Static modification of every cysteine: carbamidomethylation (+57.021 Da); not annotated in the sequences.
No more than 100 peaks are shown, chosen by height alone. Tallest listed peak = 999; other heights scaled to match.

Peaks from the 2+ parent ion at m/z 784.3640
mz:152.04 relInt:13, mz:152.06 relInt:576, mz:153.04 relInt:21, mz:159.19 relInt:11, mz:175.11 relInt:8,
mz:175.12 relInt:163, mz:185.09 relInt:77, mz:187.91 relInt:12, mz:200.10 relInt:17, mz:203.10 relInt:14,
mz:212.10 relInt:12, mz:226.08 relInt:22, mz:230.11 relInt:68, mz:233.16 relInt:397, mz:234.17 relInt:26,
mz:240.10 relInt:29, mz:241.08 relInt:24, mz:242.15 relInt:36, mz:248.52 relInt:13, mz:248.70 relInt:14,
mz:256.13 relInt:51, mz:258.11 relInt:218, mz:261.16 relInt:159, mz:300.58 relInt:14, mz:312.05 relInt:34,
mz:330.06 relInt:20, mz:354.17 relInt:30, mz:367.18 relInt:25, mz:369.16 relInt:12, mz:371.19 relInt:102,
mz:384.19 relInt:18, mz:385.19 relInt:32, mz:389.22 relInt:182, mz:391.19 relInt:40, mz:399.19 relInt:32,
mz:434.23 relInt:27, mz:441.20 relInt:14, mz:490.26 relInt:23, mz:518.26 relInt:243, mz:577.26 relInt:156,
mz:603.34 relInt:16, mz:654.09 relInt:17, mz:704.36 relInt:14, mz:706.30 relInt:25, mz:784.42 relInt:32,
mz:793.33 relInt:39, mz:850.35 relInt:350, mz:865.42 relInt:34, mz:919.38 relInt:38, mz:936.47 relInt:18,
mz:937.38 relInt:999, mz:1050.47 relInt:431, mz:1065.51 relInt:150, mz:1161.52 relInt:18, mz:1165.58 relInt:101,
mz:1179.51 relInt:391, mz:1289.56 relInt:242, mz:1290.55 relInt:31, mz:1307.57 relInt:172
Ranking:
1) FIQEISGSEGETDR | 99%
Monoisotopic mass: 1566.7162 Da
Precursor error: -1.7 ppm
Cleavages seen: 10 of 13
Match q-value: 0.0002
Protein match: THO complex subunit 5 (thoc-5, C2BR94)
Position in protein: 427-440
Order not shown by the fragments: F1-I2, G10-E11, T12-D13
Matched peaks: y1 = 175.12, y3 = 391.19, y5 = 577.26, y6 = 706.30, y7 = 793.33, y8 = 850.35, y9 = 937.38, y10 = 1050.47, y11 = 1179.51, y12 = 1307.57, b2 = 261.16, b3 = 389.22, b4 = 518.26, y12-H2O = 1289.56, a2 = 233.16, a4 = 490.26, QE-CO internal = 230.11, QE-H2O internal = 240.10, IQ internal = 242.15, QE internal = 258.11, IQE internal = 371.19, a2 M+1 = 234.17

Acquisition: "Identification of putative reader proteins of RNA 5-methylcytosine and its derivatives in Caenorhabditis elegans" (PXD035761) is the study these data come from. The sample material stems from Caenorhabditis elegans. Experimental condition: material: whole worm lysate, RNA bait pulldown; time: gravid adult; medium: NGM plates with E. coli HB101. Proteins were proteolysed with trypsin. The measurements were made on Q Exactive. Peaks come from MaxQuant's processed lists, in which most multiply charged fragments are given as 1+.